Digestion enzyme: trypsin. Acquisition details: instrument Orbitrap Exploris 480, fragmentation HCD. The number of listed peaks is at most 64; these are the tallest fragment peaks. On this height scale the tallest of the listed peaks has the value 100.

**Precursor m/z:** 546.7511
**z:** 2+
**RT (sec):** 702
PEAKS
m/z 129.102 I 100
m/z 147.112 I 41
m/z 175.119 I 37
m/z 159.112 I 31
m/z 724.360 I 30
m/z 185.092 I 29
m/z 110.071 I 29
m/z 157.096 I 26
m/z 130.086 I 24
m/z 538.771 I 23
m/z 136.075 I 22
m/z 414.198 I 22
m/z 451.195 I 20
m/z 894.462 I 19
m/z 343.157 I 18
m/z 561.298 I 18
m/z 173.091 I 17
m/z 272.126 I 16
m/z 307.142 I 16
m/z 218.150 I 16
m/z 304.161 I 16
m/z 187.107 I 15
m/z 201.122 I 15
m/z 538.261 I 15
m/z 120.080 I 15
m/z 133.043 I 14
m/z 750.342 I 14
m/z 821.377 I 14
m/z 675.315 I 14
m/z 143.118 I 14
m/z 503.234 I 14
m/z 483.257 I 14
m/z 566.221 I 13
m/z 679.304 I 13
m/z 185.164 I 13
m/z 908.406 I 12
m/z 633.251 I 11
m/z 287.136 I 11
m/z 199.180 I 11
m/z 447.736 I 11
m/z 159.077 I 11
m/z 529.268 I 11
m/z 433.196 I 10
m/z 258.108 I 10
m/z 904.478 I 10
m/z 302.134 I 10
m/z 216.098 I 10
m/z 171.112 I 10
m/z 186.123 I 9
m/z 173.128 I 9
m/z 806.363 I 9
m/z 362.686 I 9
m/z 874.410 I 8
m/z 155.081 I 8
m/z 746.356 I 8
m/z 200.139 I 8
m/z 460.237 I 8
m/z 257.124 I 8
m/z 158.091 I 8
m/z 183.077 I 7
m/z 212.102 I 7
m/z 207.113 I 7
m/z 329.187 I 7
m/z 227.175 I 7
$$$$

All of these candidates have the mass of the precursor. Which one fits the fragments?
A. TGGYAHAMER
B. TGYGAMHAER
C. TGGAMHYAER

Answer: C
b and y ions matched in the spectrum: 4 for A, 3 for B and 8 for C.

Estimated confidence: near certain, 99%
Peak identities:
imm. H	110.071
imm. Y	136.075
y1-NH3	158.091
b2	159.077
y1	175.119
b3	216.098
b4	287.136
y2	304.161
y4	538.261
y5	675.315
y6	806.363